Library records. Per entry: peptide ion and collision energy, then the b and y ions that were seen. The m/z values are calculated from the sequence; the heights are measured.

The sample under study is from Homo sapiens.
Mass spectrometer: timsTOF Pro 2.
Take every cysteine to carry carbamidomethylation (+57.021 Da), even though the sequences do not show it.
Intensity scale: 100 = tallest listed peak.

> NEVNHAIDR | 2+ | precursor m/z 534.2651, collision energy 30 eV
343.161;39 [b(3)]
403.230;65 [y(3)]
474.267;100 [y(4)]
594.263;38 [b(5)]
611.326;78 [y(5)]
725.369;58 [y(6)]
824.437;56 [y(7)]
953.480;39 [y(8)]

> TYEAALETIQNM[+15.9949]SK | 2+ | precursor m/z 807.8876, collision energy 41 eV
265.118;75 [b(2)]
394.161;77 [b(3)]
465.198;53 [b(4)]
495.223;67 [y(4)]
536.235;100 [b(5)]
623.282;63 [y(5)]
736.366;34 [y(6)]
837.413;75 [y(7)]
966.456;97 [y(8)]
1079.540;91 [y(9)]
1150.577;84 [y(10)]
1221.614;60 [y(11)]
1350.657;39 [y(12)]

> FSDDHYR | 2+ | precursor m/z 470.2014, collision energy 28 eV
338.182;39 [y(2)]
465.162;11 [b(4)]
475.241;67 [y(3)]
590.268;55 [y(4)]
705.295;62 [y(5)]
792.327;100 [y(6)]